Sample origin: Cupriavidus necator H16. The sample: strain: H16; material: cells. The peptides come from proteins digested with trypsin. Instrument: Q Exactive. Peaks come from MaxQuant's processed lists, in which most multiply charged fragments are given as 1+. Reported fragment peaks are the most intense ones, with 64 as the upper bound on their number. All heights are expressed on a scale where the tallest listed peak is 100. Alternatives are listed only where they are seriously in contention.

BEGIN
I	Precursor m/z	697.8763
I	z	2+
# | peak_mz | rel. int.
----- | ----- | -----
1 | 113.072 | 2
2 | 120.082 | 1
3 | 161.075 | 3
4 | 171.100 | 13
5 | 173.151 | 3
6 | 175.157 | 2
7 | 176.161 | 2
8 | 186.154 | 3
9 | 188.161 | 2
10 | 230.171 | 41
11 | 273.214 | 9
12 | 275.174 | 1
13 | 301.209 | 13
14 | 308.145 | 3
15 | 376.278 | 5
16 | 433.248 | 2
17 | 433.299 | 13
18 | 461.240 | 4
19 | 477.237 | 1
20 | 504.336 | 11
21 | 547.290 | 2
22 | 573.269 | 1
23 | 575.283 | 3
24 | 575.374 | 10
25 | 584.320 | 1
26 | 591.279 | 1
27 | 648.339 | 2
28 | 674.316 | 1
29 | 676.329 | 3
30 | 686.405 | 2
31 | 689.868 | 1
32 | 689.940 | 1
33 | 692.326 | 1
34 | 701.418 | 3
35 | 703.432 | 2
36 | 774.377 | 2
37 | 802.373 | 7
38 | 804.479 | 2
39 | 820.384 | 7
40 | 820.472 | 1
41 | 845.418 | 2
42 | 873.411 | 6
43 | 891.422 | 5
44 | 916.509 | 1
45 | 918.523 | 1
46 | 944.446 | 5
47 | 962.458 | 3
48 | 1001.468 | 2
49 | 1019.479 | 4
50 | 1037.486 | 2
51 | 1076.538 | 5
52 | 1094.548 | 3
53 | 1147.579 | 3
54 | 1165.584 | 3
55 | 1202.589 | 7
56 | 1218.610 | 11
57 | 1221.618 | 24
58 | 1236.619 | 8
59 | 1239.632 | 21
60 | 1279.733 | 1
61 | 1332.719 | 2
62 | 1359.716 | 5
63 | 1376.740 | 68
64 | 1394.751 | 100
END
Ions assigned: y1 +K[TMT6plex] at 376.278; y2 +G at 433.299; y3 +A at 504.336; y6 +TQS at 820.472; y8 +C[Carbamidomethyl]N at 1094.548; b1 +[TMT6plex]-A at 301.209; b2 +C[Carbamidomethyl] at 461.240; b3 +N at 575.283; b4 +T at 676.329; b6 +QS at 891.422; b7 +A at 962.458; b8 +G at 1019.479; y5-H2O at 701.418; y7-H2O at 916.509; y8-H2O at 1076.538; b6-H2O at 873.411; b7-H2O at 944.446; b8-H2O at 1001.468; a1 at 273.214; a2 at 433.248; a3 at 547.290; a4 at 648.339; precursor at 1394.751; tag ion at 230.171
Proposed peptides: {"[TMT6plex]-AC[Carbamidomethyl]NTQSAGK[TMT6plex]": "70%", "[TMT6plex]-AC[Carbamidomethyl]NTQASGK[TMT6plex]": "5%"}
Precursor neutral mass: 1393.738 Da